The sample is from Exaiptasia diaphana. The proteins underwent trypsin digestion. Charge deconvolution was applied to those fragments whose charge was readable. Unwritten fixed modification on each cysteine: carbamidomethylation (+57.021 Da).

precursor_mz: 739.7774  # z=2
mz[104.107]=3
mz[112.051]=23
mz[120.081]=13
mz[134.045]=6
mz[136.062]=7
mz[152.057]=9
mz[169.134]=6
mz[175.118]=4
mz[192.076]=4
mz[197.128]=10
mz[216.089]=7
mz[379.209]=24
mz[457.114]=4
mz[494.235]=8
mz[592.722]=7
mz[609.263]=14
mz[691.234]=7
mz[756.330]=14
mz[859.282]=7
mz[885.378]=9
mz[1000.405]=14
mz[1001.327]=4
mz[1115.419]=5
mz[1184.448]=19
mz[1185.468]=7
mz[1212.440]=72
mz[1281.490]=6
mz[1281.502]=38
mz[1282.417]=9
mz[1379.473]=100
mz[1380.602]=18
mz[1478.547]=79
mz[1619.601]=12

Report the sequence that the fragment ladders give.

Precursor neutral mass is 1477.540 Da (m/z 739.7774, charge state 2+).

y ions read from the C-terminal end; the starting point is water plus a proton (19.018):
y1 175.118: +156.100 = R
y3 379.209: +204.091 = possibly F + G
y4 494.235: +115.026 = D
y5 609.263: +115.028 = D
y6 756.330: +147.067 = F
y7 885.378: +129.048 = E
y8 1000.405: +115.027 = D
y9 1115.419: +115.014 = D
y10 1282.417: +166.998 = S(+79.97)
y11 1379.473: +97.056 = P
Taking the last y ion from MH+ leaves 99.07 = V

Putting the steps together: VPS[+79.9663]DDEFDD[204.091]R. This is not a full sequence.

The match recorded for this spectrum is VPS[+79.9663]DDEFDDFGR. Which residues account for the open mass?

204.091 Da is FG, whose residues add up to 204.090.
Its calculated mass is 1477.540 Da, and the precursor gives 1477.540.

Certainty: 99%
Fragment assignments: 1379.47 y11, 1478.55 parent, 1281.50 y11-H3PO4, 379.21 y3, 1184.45 y10-H3PO4, 1000.41 y8, 609.26 y5, 756.33 y6, 120.08 imm. F, 197.13 b2, 1282.42 y10, 885.38 y7, 494.24 y4, 592.72 y10-H3PO4(2+), 169.13 a2, 1115.42 y9, 175.12 y1